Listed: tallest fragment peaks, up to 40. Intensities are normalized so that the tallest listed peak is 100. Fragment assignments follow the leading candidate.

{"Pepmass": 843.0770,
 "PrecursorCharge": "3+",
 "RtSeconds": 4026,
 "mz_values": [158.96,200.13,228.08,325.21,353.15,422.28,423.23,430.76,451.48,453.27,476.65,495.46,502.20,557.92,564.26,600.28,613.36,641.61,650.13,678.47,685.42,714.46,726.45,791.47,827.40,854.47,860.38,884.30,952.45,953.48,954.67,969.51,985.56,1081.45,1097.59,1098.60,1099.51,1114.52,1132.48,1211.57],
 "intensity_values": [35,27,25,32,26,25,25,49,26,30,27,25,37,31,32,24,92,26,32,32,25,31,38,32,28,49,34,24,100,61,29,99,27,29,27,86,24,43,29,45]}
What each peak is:
y3: 325.21
y4: 453.27
y5: 613.36
y6: 726.45
y7: 854.47
y8: 969.51
y9: 1098.60
y10: 1211.57
y11++: 641.61
b7++: 423.23
b10: 1132.48
y8-NH3: 952.45
y9-NH3: 1081.45
b7-H2O: 827.40
y20++ or b10-H2O: 1114.52
W immonium: 158.96
y8-NH3 13C: 953.48
y9 13C: 1099.51
Rank 1: WNTDNTLGTEIAIEDQIC(+57.02)QGLK(+8.01), probability 0.99
Chemical formula: C101[13C]6H171N27[15N]2O39S; Matched intensity: 57%; Cleavages seen: 11 of 21; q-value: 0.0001; Source protein: Non-selective voltage-gated ion channel VDAC2 (VDAC2, P45880); Neutral mass: 2526.209 Da

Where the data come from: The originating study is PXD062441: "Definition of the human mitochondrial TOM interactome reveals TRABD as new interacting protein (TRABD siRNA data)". Organism of origin: Homo sapiens. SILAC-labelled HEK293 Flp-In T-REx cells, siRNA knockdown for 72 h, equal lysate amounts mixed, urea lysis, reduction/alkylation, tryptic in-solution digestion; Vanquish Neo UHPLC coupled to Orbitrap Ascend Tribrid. The sample: strain: HEK293 Flp-In T-REx; material: whole cell lysate; medium: SILAC DMEM high glucose with 10% dialyzed FBS; time: 72 h after siRNA transfection; silac mix: TRABD siRNA versus non-targeting siRNA. Digestion enzyme: trypsin. The spectra come from Orbitrap Ascend, and fragmentation was by HCD. MS2 resolution: low (0.5 m/z tolerance).